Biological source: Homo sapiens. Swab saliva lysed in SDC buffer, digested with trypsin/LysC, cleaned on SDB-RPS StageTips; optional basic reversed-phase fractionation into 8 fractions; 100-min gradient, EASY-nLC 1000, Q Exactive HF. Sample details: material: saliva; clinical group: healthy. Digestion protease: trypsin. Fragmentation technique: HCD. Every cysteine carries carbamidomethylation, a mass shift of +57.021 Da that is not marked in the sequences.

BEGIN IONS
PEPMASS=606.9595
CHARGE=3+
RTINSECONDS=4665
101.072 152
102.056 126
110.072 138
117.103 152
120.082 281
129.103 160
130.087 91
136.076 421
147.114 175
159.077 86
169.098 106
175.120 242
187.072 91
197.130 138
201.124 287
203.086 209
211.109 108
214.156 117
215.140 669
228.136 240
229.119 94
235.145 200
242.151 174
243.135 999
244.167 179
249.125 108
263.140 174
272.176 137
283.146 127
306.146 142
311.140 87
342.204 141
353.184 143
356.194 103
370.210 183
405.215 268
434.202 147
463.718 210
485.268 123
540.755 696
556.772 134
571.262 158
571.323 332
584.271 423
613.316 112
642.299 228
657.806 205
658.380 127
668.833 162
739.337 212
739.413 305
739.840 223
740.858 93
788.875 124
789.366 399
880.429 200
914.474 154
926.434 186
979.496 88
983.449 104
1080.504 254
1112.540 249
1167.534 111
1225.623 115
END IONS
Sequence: LEVYFSPGHFAHGSDR, firm, 99%
Modifications: none; Molecular formula: C83H115N23O24; Cleavages seen: 12 of 15; Stretches of unproven order: L1-E2, G13-D15
Explained peaks:
b2: 243.135
y10²⁺: 540.755
a2: 215.140
y11²⁺: 584.271
immonium Y: 136.076
y7: 789.366
int(EV-CO): 201.124
immonium F: 120.082
y10: 1080.504
y1: 175.120
y6: 642.299
y13²⁺ 13C: 739.840
y13²⁺: 739.337
y8²⁺: 463.718
y12²⁺: 657.806
int(VY-CO): 235.145
y8: 926.434
int(VY): 263.140
y5: 571.262
y4: 434.202
b3: 342.204
immonium H: 110.072
int(YF-CO): 283.146
immonium E: 102.056
y14²⁺: 788.875
y11: 1167.534
int(EV-H2O): 211.109
y9: 983.449
int(EV): 229.119
int(YF): 311.140